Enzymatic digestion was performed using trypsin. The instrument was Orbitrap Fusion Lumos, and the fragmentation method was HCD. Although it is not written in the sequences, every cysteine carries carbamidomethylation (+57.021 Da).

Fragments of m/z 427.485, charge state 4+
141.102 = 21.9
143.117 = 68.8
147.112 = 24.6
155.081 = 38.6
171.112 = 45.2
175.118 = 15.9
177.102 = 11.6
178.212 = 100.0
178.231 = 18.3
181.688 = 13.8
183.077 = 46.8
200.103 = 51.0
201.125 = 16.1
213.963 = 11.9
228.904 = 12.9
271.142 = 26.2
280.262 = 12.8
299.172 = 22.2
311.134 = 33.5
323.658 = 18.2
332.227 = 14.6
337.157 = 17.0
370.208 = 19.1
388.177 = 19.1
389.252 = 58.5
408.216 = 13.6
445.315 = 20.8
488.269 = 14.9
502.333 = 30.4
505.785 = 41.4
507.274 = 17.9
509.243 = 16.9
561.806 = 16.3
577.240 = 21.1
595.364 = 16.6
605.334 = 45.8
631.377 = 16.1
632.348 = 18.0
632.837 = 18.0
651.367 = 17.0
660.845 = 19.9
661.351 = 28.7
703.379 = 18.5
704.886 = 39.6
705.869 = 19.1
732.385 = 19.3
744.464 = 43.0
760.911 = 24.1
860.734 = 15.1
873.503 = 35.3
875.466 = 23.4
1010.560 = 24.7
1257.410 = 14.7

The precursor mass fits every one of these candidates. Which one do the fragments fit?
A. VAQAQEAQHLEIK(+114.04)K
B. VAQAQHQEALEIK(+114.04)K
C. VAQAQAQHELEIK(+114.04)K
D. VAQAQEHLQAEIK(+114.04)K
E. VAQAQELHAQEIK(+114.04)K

C, i.e. VAQAQAQHELEIK(+114.04)K.

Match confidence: 99%
Marked peaks: y(1) (147.112), y(2) (389.252), y(3) (502.333), y(4) (631.377), y(5) (744.464), y(6) (873.503), y(7) (1010.560), y(7)^2+ (505.785), y(9)^2+ (605.334), y(11)^2+ (704.886), b(2) (171.112), b(3) (299.172), b(4) (370.208), y(10)-NH3^2+ (660.845), a(2) (143.117), internal-AQA (271.142), y(10)-NH3^2+ iso1 (661.351)